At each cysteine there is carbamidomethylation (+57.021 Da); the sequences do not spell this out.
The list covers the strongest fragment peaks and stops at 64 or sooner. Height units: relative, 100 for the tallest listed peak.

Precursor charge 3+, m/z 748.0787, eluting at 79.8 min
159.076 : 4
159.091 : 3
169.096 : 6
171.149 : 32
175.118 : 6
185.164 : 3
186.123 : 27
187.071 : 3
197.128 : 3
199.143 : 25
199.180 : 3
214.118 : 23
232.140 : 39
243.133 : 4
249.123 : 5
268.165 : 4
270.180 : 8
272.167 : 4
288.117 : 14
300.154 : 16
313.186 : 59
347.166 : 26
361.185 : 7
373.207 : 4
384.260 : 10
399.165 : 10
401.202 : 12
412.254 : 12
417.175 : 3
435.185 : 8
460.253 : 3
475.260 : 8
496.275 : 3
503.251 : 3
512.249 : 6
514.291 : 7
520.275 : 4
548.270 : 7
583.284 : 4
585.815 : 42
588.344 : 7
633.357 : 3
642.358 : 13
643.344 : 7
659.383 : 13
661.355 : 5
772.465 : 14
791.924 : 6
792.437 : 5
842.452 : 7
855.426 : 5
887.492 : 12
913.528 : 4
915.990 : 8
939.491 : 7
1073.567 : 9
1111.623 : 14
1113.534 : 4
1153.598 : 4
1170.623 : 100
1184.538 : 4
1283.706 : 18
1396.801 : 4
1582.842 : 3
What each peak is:
| m/z | ion |
|---|---|
| 159.08 | internal TG |
| 159.09 | immonium W |
| 171.15 | a2 |
| 175.12 | y1 |
| 186.12 | internal VN-CO |
| 187.07 | internal GE |
| 199.14 | b2 |
| 214.12 | internal VN |
| 232.14 | y2 |
| 243.13 | internal EI |
| 249.12 | internal FT |
| 288.12 | internal TGE |
| 300.15 | internal GEI |
| 313.19 | b3 |
| 347.17 | y3 |
| 361.19 | internal NVF |
| 384.26 | a4 |
| 399.17 | internal PWD |
| 401.20 | internal TGEI |
| 412.25 | b4 |
| 435.19 | internal FTGE |
| 460.25 | internal VNVF |
| 475.26 | y4 |
| 512.25 | internal LPWD |
| 583.28 | internal PWDIA |
| 585.82 | y10^2 |
| 588.34 | y5 |
| 633.36 | y11-H2O^2 |
| 642.36 | y11^2 |
| 643.34 | b6-NH3 |
| 659.38 | y6 |
| 772.47 | y7 |
| 791.92 | y14^2 |
| 842.45 | y15^2 |
| 887.49 | y8 |
| 915.99 | y16^2 |
| 1073.57 | y9 |
| 1153.60 | y10-NH3 |
| 1170.62 | y10 |
| 1283.71 | y11 |
| 1396.80 | y12 |
| 1582.84 | y14 |
Possible peptides:
1. VVNVFTGEILPWDIAIKN(+0.98)GR - almost certain, 99%
Chemical formula: C104H164N26O29; Precursor error: -0.7 ppm; Explained intensity: 85%; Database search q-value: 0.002; Precursor neutral mass: 2241.214 Da; Stretches of unproven order: G7-E8

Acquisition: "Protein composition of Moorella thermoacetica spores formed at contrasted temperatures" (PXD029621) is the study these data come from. Material from Moorella thermoacetica ATCC 39073 was analysed. The enzyme used for digestion was trypsin. Spectra were recorded on Exactive Plus using HCD fragmentation.